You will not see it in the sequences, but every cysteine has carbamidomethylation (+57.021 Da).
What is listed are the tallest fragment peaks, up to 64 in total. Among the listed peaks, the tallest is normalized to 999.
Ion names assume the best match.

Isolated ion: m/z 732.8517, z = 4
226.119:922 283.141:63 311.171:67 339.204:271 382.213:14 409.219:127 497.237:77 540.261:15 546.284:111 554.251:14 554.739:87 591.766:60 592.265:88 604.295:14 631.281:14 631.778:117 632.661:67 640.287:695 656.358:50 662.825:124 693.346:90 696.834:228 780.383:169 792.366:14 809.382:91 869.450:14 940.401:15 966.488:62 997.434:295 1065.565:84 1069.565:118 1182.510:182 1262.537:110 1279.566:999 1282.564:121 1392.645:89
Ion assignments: 409.22: y3 +SFR | 546.28: y4 +H | 693.35: y5 +F | 780.38: y6 +S | 940.40: y7 +C | 997.43: y8 +G | 1182.51: y10 +GQ | 591.77: y10 2+ | 1279.57: y11 +P | 640.29: y11 2+ | 1392.65: y12 +L | 696.83: y12 2+ | 809.38: y14 2+ +PQ | 966.49: b19 2+ | 554.25: y9-H2O 2+ | 554.74: y9-NH3 2+ | 1262.54: y11-NH3 | 631.28: y11-H2O 2+ | 631.78: y11-NH3 2+ | 226.12: int PQ | 283.14: int PGQ | 311.17: int PVN | 339.20: int PQL | 497.24: int PVNAD
Top candidate: MDPVNADKGNLGVPQLPGQGCSFHSFR [0.90]
Modified residues: only the fixed ones
Formula: C126H194N38O39S2
Share of listed intensity explained: 87%
Backbone bonds with an ion: 10 of 26
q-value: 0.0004
Source protein: Trafficking protein particle complex subunit (At1g51160, A0A384KVJ5)
Position in protein: 71-97
Observed mass: 2927.378 Da

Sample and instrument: Organism(s): Arabidopsis thaliana. The sample: strain: Col-0; material: roots; treatment: naphthyl acetic acid; dose: 5 µM; time: 3 days after treatment (17 days growth); medium: 0.3x Murashige and Skoog, 1% sucrose, liquid; extract: anti-GFP co-immunoprecipitation of crosslinked microsomes. Proteins were subjected to digestion with trypsin. Acquisition was done on Q Exactive.